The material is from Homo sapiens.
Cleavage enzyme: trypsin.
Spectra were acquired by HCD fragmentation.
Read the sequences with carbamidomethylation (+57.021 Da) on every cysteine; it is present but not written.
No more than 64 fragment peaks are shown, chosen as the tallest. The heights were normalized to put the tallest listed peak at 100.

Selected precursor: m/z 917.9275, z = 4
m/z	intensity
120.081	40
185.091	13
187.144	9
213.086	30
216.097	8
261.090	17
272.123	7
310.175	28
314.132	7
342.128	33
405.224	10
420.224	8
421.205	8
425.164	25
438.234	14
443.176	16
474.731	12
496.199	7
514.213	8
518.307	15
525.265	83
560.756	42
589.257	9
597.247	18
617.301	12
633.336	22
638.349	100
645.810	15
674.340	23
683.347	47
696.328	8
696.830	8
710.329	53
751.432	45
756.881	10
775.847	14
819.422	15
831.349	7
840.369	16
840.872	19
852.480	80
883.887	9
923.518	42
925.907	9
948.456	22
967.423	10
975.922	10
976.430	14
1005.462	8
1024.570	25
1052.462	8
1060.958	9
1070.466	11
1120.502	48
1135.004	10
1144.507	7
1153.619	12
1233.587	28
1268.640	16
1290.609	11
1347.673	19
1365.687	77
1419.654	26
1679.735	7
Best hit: PVAHIDWEGDLGEMESTTTSFPN(deam)ETATIISQYK
Assignment confidence: near certain, 99%
Formula: C161H242N38O58S; Mass error: -1.8 ppm; Intensity explained: 85%; Species: Homo sapiens; Observed mass: 3667.681 Da; Residues whose order the peaks leave open: P1-H4, W7-E8, G9-D10, T17-S20, N23-E24, Y32-K33
Matched peaks: 638.349 y5, 525.265 y4, 852.480 y7, 1365.687 y12, 710.329 b13^2, 1120.502 b10, 683.347 y12^2, 751.432 y6, 923.518 y8, 560.756 b10^2, 120.081 immonium F, 342.128 internal-PN(deam)E, 213.086 internal-PN(deam), 1233.587 b11, 310.175 y2, 1419.654 b13, 1024.570 y9, 674.340 y12-18^2, 633.336 b6, 948.456 b8, 840.872 b15^2+i, 1347.673 y12-18, 261.090 internal-EM, 840.369 b15^2, 443.176 internal-PN(deam)ET, 1268.640 y11, 645.810 b12^2, 518.307 b5, 976.430 b18-18^2+i, 775.847 b14^2, 438.234 y3, 185.091 internal-PN(deam)-28, 617.301 b11^2, 474.731 b8^2, 1290.609 b12, 756.881 y13^2, 405.224 b4, 975.922 b18-18^2, 883.887 b16^2, 421.205 y3-17, 420.224 y3-18, 216.097 internal-SQ, 514.213 internal-PN(deam)ETA, 1679.735 b15